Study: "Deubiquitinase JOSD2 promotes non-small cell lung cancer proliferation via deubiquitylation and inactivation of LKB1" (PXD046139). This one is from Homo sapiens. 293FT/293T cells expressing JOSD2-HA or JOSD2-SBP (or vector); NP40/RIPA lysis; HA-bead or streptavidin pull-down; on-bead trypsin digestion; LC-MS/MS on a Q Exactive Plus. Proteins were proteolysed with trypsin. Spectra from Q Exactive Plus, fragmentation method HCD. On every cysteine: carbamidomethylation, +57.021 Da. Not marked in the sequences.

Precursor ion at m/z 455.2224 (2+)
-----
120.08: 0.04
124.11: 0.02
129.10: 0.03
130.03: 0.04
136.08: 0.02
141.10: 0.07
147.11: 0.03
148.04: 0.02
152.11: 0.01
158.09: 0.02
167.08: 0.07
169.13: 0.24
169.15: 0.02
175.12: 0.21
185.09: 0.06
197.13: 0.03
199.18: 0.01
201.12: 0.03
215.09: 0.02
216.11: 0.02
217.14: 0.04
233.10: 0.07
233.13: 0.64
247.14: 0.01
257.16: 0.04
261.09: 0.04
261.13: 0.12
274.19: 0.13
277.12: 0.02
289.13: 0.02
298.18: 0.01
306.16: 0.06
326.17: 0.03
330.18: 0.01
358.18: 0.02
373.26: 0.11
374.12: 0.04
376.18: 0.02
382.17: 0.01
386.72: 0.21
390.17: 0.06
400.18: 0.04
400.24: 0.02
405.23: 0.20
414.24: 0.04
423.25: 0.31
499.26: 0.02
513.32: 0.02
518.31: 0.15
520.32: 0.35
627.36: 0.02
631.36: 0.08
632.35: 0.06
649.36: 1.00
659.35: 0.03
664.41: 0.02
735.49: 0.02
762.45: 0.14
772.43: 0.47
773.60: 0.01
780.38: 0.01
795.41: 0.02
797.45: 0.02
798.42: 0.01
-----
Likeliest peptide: EMMIVMR
ID confidence: almost certain, 99%
Also possible: none found
PTMs: none | Calculated mass: 908.4282 Da | Mass error: +2.2 ppm | Backbone bonds with an ion: 5 of 6 | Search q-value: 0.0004 | Protein match: DNA repair protein RAD50 (RAD50, Q92878) | Residues: 1106-1112 | Observed mass: 908.430 Da
Peak annotations: 175.12 y(1) | 405.23 y(3) | 518.31 y(4) | 233.10 a(2) | 306.16 y(2) | 261.09 b(2) | 374.12 b(3)-H2O | 289.13 y(2)-NH3 | 158.09 y(1)-NH3